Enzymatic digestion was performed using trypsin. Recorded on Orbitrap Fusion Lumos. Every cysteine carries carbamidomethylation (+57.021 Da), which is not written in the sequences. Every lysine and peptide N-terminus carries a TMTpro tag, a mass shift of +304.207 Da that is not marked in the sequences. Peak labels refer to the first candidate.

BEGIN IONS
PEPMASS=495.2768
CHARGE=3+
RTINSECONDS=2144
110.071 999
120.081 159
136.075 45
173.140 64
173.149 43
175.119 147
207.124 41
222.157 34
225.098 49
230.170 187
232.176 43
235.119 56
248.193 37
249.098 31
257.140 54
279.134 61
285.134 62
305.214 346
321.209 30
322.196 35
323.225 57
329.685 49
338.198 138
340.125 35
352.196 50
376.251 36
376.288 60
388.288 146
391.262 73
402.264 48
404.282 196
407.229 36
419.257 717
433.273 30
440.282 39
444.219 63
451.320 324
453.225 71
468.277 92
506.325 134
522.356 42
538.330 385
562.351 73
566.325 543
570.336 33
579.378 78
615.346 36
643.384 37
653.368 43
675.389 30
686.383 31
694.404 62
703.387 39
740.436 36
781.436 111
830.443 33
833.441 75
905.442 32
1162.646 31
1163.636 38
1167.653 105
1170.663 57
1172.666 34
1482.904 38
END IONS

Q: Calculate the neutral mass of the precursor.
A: 1482.809 Da, calculated as (m/z − 1.00728) × 3.

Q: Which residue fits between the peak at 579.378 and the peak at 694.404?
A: Gap of 115.026 observed, consistent with residue mass 115.027 for aspartate (D).

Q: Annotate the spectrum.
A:
y1	451.32
y2	579.38
y3	694.40
y4	781.44
b1	419.26
b2	566.33
b3	703.39
b3(2+)	352.20
b5	905.44
b5(2+)	453.23
y2-NH3	562.35
b5-H2O(2+)	444.22
a1	391.26
a2	538.33
a3	675.39
internal HS	225.10
internal FH-CO	257.14
internal FH	285.13
internal HSD	340.13
imm(H)	110.07
imm(F)	120.08
intact tag	305.21

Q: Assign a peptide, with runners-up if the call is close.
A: NFHSDQK
Est. probability: 99%

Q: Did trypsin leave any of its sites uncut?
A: The peptide contains none.

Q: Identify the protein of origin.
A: WD repeat-containing protein 75 (Wdr75, Q3U821), residues 231 to 237.

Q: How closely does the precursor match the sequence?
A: The mass error is +0.6 ppm, as the calculated m/z is 495.2765.

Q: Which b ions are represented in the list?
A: b1, b2, b3 and b5.